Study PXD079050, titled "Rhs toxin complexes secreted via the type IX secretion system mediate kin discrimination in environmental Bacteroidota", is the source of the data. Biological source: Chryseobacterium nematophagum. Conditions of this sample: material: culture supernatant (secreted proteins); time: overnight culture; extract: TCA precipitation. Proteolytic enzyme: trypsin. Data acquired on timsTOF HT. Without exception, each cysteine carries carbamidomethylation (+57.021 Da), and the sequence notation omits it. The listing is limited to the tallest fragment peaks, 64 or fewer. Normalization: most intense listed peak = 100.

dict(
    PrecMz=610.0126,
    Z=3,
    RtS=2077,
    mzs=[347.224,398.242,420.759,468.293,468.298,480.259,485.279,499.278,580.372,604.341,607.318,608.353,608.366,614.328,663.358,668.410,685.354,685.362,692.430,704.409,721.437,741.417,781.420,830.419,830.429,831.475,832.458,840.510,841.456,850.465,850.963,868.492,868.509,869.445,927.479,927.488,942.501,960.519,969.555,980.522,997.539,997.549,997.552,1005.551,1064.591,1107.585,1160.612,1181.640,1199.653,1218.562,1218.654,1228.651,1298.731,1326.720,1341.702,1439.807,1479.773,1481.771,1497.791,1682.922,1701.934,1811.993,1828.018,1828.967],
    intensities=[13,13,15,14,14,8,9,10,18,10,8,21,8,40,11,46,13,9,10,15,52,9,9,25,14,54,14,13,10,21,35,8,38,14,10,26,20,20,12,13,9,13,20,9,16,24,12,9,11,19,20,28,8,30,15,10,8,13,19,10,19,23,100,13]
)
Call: KPRPEIFEYSLHLAK, very high
Chemical formula: C86H134N22O22
Calculated monoisotopic mass: 1827.0043 Da
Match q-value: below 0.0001
Observed mass: 1827.016 Da
Peak labels: 468.293 (y4), 668.410 (y6), 831.475 (y7), 960.519 (y8), 1107.585 (y9), 850.465 (y14(2+)), 608.353 (b5), 721.437 (b6), 868.509 (b7), 997.549 (b8), 499.278 (b8(2+)), 1160.612 (b9), 1497.791 (b12), 841.456 (b14(2+)), 942.501 (y8-H2O), 704.409 (b6-NH3), 980.522 (b8-NH3), 1479.773 (b12-H2O), 832.458 (b14-H2O(2+)), 840.510 (a7), 969.555 (a8), 1828.018 (p), 480.259 (PRPE internal), 850.963 (y14(2+) isotope)